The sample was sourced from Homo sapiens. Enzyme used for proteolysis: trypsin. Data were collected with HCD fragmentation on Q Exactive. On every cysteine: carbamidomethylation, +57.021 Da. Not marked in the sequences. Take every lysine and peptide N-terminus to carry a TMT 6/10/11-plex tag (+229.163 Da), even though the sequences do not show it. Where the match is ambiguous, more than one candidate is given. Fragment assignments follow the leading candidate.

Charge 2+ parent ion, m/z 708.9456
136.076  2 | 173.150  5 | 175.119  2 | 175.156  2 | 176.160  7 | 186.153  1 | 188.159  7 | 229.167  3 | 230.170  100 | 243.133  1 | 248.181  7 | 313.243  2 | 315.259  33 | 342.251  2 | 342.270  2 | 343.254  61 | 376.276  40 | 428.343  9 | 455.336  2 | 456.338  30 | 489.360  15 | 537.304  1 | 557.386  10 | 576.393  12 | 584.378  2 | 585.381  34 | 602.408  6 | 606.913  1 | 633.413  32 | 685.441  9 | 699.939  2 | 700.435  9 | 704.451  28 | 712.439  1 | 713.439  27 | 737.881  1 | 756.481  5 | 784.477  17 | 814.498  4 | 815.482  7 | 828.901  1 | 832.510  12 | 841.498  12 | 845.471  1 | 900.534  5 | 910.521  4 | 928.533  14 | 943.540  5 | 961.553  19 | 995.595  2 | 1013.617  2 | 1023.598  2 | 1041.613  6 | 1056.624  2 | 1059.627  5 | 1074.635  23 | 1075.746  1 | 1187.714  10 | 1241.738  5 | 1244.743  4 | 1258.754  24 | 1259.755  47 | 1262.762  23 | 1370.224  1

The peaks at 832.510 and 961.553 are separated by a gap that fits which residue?
A residue mass of 129.043, that of glutamate (E), matches the observed gap of 129.043.

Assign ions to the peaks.
230.170 intact tag, 243.133 internal-LE, 315.259 a1, 343.254 b1, 376.276 y1, 428.343 a2, 456.338 b2, 489.360 y2, 557.386 a3, 576.393 y3, 585.381 b3, 633.413 y4, 685.441 a4, 699.939 p-H2O++, 700.435 p-NH3++, 704.451 y5, 713.439 b4, 756.481 a5, 784.477 b5, 814.498 y6-H2O, 815.482 y6-NH3, 832.510 y6, 841.498 b6, 900.534 a7, 910.521 b7-H2O, 928.533 b7, 943.540 y7-H2O, 961.553 y7, 1013.617 a8, 1023.598 b8-H2O, 1041.613 b8, 1056.624 y8-H2O, 1074.635 y8

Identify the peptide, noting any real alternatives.
LLEQAGSLK 0.99

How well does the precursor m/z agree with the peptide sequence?
The error is +0.9 ppm, given a calculated m/z of 708.9450.

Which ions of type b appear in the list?
b1, b2, b3, b4, b5, b6, b7 and b8.

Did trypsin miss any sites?
There are none.

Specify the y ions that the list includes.
y1, y2, y3, y4, y5, y6, y7 and y8.